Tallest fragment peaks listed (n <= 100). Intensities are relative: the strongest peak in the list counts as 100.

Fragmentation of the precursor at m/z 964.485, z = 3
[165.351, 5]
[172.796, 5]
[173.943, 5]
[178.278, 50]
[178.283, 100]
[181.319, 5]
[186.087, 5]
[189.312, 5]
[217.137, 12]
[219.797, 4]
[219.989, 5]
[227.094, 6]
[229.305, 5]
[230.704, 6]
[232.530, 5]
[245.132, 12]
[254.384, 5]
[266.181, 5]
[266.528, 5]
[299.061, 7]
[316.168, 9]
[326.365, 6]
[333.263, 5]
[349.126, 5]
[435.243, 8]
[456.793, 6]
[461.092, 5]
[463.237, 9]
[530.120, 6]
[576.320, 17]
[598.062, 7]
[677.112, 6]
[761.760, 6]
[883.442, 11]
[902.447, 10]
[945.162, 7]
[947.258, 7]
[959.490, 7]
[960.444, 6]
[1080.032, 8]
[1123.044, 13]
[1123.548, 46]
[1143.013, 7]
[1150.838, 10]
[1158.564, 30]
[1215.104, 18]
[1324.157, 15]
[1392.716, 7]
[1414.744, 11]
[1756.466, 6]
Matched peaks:
* 1158.564 = y21²⁺
* 1215.104 = y22²⁺
* 576.320 = b5
* 1324.157 = y24²⁺
* 1123.044 = y20²⁺
* 217.137 = a2
* 245.132 = b2
* 1414.744 = y13
* 902.447 = y8
* 316.168 = b3
* 463.237 = b4
* 435.243 = a4
* 960.444 = b9-H2O
Leading candidate: MIAFLASDEAEWITGQIIHSEGGFIR
P(correct): 90%
Theoretical neutral mass: 2890.4324 Da
Intensity explained: 30%
Bonds covered: 7 of 25
Taxon: Bacillus subtilis
Neutral mass: 2890.433 Da

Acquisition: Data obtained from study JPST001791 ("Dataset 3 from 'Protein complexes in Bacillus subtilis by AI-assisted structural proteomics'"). Taxon: Bacillus subtilis subsp. subtilis str. 168. Conditions of this sample: strain: 168; material: cells, soluble proteome; treatment: in-cell crosslinking with DSSO; extract: crosslinked peptides enriched by cation exchange and size exclusion chromatography. Protein digestion was performed with trypsin. Instrument = Orbitrap Fusion Lumos.